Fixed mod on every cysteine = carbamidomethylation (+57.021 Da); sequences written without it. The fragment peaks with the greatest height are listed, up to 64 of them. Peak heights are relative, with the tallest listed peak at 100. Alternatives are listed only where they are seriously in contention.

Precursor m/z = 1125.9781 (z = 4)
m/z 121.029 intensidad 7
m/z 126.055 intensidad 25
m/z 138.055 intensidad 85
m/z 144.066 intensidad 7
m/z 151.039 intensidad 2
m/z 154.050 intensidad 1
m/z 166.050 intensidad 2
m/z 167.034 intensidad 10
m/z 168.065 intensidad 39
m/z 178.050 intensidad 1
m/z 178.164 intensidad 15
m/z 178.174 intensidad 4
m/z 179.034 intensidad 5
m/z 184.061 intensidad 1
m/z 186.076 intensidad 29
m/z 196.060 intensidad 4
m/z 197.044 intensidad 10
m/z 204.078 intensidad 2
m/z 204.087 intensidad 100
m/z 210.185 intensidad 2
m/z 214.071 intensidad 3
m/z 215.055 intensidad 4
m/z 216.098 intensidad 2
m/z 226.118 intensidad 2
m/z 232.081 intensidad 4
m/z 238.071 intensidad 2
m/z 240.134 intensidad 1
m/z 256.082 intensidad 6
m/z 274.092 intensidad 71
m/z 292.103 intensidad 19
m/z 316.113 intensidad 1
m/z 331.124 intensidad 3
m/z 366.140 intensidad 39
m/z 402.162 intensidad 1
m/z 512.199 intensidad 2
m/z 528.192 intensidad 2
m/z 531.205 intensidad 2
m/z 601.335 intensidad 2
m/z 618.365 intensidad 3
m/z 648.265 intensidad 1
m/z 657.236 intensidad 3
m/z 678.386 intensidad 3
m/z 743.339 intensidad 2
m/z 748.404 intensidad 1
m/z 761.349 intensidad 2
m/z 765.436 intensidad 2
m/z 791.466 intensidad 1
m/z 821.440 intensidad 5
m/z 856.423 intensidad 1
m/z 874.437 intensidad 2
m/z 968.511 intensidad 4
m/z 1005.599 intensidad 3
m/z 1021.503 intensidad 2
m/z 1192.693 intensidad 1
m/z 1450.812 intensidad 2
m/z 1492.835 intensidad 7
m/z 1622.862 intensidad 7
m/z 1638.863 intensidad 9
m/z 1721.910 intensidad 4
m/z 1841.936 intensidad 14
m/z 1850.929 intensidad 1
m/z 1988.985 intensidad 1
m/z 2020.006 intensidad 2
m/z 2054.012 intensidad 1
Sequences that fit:
* MTQESALIFPFLNK, glycosylated (about 2862 Da of glycan, composition uncertain), probability 90%
Observed mass: 4499.883 Da
Peak identities: 138.055 oxonium HexNAc fragment, 144.066 oxonium HexNAc fragment, 168.065 oxonium HexNAc-2H2O, 186.076 oxonium HexNAc-H2O, 204.087 oxonium HexNAc, 274.092 oxonium NeuAc-H2O, 292.103 oxonium NeuAc, 366.140 oxonium HexHexNAc, 512.199 oxonium HexHexNAcFuc, 528.192 oxonium Hex2HexNAc, 601.335 y5-NH3, 618.365 y5, 648.265 b6, 657.236 oxonium HexHexNAcNeuAc, 743.339 b7-H2O, 748.404 y6-NH3, 761.349 b7, 765.436 y6, 856.423 b8-H2O, 874.437 b8, 1021.503 b9, 1638.863 Y0, 1841.936 Y1

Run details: The sample: organism: Mus musculus; material: brain; treatment: untreated; extract: C18 desalting, MAX then HILIC glycopeptide enrichment. The proteins had been digested by trypsin. Acquisition details: instrument Orbitrap Fusion Lumos, fragmentation HCD.